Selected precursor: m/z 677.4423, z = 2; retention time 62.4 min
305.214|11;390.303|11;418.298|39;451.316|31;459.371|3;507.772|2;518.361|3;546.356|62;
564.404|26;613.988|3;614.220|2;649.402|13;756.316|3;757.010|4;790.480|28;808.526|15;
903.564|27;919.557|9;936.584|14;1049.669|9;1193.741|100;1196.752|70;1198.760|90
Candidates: {"[TMTpro]-LAGPFLK[TMTpro]": "90%"}
Elemental formula: C53[13C]14H110N10[15N]4O14
Precursor mass error: +1.7 ppm
Share of listed intensity explained: 48%
From protein: F-BAR and double SH3 domains protein 1 (FCHSD1, Q86WN1)
Location: 60-66
Protein's organism: Homo sapiens
Residues whose order the peaks leave open: A2-G3, P4-F5
Peak assignments: 305.214 (tag ion), 390.303 (a1), 418.298 (b1), 451.316 (y1), 518.361 (a3), 546.356 (b3), 564.404 (y2), 790.480 (b5), 808.526 (y4), 903.564 (b6), 919.557 (y6-NH3), 936.584 (y6)

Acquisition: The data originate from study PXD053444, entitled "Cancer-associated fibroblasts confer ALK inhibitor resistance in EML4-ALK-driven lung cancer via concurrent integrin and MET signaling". The origin of the sample is Homo sapiens. Urea lysis, reduction/alkylation, Lys-C digestion, TMTpro 16-plex labelling, pooling, high-pH reversed-phase fractionation into 24 concatenated fractions; nanoLC C18 120-min gradient, Q Exactive HF-X, top-20 DDA.